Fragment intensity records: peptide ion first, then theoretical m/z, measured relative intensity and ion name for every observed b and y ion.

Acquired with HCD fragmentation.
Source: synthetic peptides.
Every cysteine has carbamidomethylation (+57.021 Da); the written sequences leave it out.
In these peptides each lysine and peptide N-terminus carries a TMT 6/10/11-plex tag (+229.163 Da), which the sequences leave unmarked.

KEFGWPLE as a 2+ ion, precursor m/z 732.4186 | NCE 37
148.060|5% (y1)
261.145|28% (y2)
358.197|50% (y3)
460.784|95% (b4^2+)
544.277|3% (y4)
553.824|100% (b5^2+)
587.428|15% (b1)
602.350|21% (b6^2+)
658.892|16% (b7^2+)
716.471|14% (b2)
863.539|11% (b3)
920.561|43% (b4)
1106.640|20% (b5)

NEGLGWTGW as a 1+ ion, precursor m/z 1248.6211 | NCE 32
205.097|2% (y1)
262.119|1% (y2)
344.213|28% (b1)
363.166|3% (y3)
473.256|52% (b2)
530.277|60% (b3)
643.361|70% (b4)
700.383|100% (b5)
886.462|72% (b6)
905.415|2% (y8)
987.510|46% (b7)
1044.531|27% (b8)

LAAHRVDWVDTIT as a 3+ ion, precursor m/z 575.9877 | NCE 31
120.066|51% (y1)
233.150|12% (y2)
343.254|4% (b1)
389.748|4% (b5^2+)
414.291|3% (b2)
439.282|1% (b6^2+)
485.328|3% (b3)
496.796|43% (b7^2+)
589.835|34% (b8^2+)
639.369|27% (b9^2+)
696.883|100% (b10^2+)
747.407|82% (b11^2+)
803.949|9% (b12^2+)

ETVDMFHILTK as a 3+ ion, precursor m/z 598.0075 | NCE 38
359.213|5% (b1)
376.276|31% (y1)
420.779|13% (y5^2+)
460.260|5% (b2)
477.323|59% (y2)
545.265|40% (b7^2+)
559.329|5% (b3)
559.833|1% (y7^2+)
590.407|100% (y3)
601.807|5% (b8^2+)
658.350|1% (b9^2+)
674.356|50% (b4)
703.492|41% (y4)
805.396|44% (b5)
840.550|5% (y5)
952.465|55% (b6)
1089.524|2% (b7)

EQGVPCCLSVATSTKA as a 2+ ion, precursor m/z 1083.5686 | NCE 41
359.213|36% (b1)
447.313|17% (y2)
487.271|39% (b2)
544.293|100% (b3)
548.361|10% (y3)
635.393|15% (y4)
643.361|53% (b4)
736.440|15% (y5)
807.477|18% (y6)
900.445|4% (b6)
906.546|5% (y7)
993.578|9% (y8)
1060.475|4% (b7)
1106.662|3% (y9)
1260.591|3% (b9)
1523.776|4% (y12)